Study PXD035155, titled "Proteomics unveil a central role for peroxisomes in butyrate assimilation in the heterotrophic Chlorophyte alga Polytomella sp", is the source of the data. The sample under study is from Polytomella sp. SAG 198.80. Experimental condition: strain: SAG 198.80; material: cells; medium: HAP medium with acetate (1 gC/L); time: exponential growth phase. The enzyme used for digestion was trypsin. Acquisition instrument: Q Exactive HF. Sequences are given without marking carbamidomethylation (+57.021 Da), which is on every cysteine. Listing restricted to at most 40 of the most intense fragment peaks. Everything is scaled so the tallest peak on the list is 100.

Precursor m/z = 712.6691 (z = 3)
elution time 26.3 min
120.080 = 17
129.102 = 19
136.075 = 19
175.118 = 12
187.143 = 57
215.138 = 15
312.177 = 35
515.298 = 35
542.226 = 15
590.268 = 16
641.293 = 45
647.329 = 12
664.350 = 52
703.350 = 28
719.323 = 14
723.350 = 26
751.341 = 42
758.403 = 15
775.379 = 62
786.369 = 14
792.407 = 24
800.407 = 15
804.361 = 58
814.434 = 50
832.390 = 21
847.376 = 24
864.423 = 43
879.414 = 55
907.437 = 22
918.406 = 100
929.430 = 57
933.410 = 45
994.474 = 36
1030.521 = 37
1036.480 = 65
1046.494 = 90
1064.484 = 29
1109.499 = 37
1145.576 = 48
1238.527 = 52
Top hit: TIEELM[Oxidation]EEVKAQENEEAK (prob. 90%)
Modified residues: oxidation on M6; Theoretical neutral mass: 2134.9940 Da; Cleavages seen: 8 of 17; Source protein: Mitochondrial ribosomal protein S6 (PPAR00522_LOCUS8703, A0A7S0YER5); Residues: 102-119; Observed mass: 2134.985 Da; Order not fixed by the main ion series: T1-I2, L5-E8, N14-K18
Peak annotations:
- 129.10: y1-H2O+
- 187.14: a2+
- 215.14: b2+
- 590.27: y5+
- 641.29: y16+++
- 719.32: y6+
- 832.39: y14++
- 847.38: y7+
- 918.41: y8+
- 1046.49: y9+
- 1145.58: y10+